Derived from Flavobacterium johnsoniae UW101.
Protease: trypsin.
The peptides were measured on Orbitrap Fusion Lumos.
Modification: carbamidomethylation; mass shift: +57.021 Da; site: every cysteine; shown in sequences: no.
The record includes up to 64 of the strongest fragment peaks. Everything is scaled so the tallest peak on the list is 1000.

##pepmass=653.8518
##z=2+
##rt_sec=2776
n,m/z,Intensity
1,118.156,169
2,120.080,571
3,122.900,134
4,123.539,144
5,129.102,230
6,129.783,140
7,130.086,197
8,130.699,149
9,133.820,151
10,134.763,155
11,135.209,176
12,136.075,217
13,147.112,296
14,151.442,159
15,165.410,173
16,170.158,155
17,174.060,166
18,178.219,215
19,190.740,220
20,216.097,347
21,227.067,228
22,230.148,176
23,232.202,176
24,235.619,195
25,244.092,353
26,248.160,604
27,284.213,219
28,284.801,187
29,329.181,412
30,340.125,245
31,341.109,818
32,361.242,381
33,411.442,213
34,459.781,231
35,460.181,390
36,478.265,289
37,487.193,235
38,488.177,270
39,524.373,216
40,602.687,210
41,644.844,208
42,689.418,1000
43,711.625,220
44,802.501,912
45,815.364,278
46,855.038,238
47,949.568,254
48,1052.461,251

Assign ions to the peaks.
- y1+, 147.112
- y2+, 248.160
- y3+, 361.242
- y6+, 689.418
- y7+, 802.501
- y8+, 949.568
- b2+, 244.092
- y1-H2O+, 129.102
- y1-NH3+, 130.086
- y2-H2O+, 230.148
- b2-NH3+, 227.067
- b3-H2O+, 340.125
- b3-NH3+, 341.109
- b4-H2O+, 487.193
- b4-NH3+, 488.177
- b7-H2O+, 815.364
- a2+, 216.097
- parent-H2O++, 644.844
- int(LSQ), 329.181
- immonium F, 120.080

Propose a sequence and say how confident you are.
* QDNFLSQILTK, 99%

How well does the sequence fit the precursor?
Using the theoretical m/z of 653.8537, one obtains an error of -2.9 ppm.

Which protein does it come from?
Hemolysin, contains CBS domains (Fjoh_1414, A5FK17), residues 37 to 47.

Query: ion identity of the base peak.
The peak at m/z 689.418 belongs to y6+, i.e. the last 6 residues (SQILTK), charge 1+.